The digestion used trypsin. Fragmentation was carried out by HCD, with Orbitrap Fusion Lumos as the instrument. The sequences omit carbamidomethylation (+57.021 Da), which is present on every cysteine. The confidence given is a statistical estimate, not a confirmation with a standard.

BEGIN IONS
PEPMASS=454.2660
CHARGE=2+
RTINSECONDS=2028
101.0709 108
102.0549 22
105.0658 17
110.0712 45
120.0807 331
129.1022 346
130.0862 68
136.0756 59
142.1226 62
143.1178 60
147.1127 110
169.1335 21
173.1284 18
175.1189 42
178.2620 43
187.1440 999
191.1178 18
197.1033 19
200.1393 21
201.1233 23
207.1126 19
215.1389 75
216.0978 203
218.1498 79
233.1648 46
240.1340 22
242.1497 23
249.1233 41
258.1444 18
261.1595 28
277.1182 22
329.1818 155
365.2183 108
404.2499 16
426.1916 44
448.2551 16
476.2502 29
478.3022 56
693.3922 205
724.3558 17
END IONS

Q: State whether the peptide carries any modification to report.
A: No, none to report.

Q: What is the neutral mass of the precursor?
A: The neutral mass is 906.517 Da, from (m/z − 1.00728) × 2.

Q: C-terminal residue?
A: Lysine, K.

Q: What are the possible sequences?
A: TISQLFAK, confident

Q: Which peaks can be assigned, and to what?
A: immonium Q at 101.0709; immonium F at 120.0807; y1-H2O at 129.1022; y1-NH3 at 130.0862; y1 at 147.1127; a2 at 187.1440; y2-H2O at 200.1393; y2-NH3 at 201.1233; b2 at 215.1389; int(SQ) at 216.0978; y2 at 218.1498; int(LF-CO) at 233.1648; int(QL) at 242.1497; int(LF) at 261.1595; int(ISQ) at 329.1818; y3 at 365.2183; int(SQLF) at 476.2502; y4 at 478.3022; y6 at 693.3922

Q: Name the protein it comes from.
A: Angiomotin (AMOT, Q4VCS5), residues 536 to 543.